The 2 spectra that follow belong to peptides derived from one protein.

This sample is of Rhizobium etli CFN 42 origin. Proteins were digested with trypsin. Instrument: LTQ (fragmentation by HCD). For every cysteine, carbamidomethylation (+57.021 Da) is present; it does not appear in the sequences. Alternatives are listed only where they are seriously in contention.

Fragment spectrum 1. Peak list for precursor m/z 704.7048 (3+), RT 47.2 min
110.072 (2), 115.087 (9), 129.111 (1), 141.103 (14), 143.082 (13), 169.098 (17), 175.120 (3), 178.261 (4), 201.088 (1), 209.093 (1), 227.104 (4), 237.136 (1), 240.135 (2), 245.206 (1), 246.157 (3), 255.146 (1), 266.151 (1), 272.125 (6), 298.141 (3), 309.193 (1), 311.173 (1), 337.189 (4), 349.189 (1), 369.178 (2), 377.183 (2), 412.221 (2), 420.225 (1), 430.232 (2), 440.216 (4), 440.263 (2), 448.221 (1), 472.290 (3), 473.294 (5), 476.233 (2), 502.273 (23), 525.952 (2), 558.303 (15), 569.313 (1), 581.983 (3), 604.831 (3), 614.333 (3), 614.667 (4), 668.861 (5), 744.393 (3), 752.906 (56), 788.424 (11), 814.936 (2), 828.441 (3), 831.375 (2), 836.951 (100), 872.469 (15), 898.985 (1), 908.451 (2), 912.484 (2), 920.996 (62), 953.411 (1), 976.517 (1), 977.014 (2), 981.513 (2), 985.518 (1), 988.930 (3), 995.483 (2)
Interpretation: AAEPAPAPAQARPQQSTPAPR (very high, 99%)
Peaks accounted for: [(836.95, "y16++"), (921.00, "y18++"), (752.91, "y14++"), (169.10, "int PA"), (872.47, "y17++"), (141.10, "int PA-CO"), (143.08, "b2"), (788.42, "y15++"), (115.09, "a2"), (272.13, "b3"), (668.86, "y12++"), (440.22, "b5"), (614.67, "y18+++ isotope"), (227.10, "int EP"), (337.19, "int PAPA"), (298.14, "int AEP"), (614.33, "y18+++"), (175.12, "y1"), (828.44, "y16-NH3++"), (744.39, "y14-NH3++"), (604.83, "y11++"), (240.14, "int APA"), (369.18, "b4"), (981.51, "y9"), (440.26, "y4"), (912.48, "y18-NH3++"), (977.01, "y19-NH3++"), (412.22, "a5"), (266.15, "int PAP"), (985.52, "y19++"), (255.15, "y2-NH3"), (976.52, "y19-H2O++"), (201.09, "int AE"), (569.31, "y10++"), (209.09, "int EP-H2O")]

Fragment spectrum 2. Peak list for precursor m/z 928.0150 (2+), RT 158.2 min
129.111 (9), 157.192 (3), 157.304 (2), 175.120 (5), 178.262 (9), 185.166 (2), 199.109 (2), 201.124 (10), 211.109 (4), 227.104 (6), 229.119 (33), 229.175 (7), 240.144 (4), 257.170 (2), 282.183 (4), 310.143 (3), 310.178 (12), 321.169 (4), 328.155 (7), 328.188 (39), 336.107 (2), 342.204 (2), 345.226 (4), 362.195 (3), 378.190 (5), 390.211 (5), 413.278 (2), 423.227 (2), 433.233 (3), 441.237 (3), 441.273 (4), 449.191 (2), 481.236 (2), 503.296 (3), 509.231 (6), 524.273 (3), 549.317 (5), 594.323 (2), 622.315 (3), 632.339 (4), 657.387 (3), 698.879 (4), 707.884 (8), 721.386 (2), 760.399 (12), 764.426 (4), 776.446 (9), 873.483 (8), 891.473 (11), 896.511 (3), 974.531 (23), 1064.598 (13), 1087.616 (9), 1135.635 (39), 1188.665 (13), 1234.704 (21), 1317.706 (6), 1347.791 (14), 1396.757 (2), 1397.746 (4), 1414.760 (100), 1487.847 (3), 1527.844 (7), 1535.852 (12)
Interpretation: EVVLPETITIQELSQR (very high, 99%)
Peaks accounted for: [(1414.76, "y12"), (328.19, "b3"), (229.12, "b2"), (974.53, "y8"), (1188.67, "y10"), (310.18, "b3-H2O"), (760.40, "y6"), (201.12, "a2"), (1087.62, "y9"), (873.48, "y7"), (707.88, "y12++"), (328.16, "int PET"), (1527.84, "y13"), (227.10, "int PE"), (1317.71, "y11"), (175.12, "y1"), (390.21, "y3"), (764.43, "y13++"), (211.11, "b2-H2O"), (632.34, "y5"), (441.27, "b4"), (1397.75, "y12-NH3"), (698.88, "y12-H2O++"), (503.30, "y4"), (310.14, "int PET-H2O"), (441.24, "int LPET"), (1396.76, "y12-H2O"), (413.28, "a4"), (199.11, "int PE-CO")]

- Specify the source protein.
  Translation initiation factor IF-2 (infB, Q2KDZ5).

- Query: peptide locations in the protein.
  AAEPAPAPAQARPQQSTPAPR (71-91), EVVLPETITIQELSQR (334-349).

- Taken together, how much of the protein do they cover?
  They cover 37 of 916 residues (4%).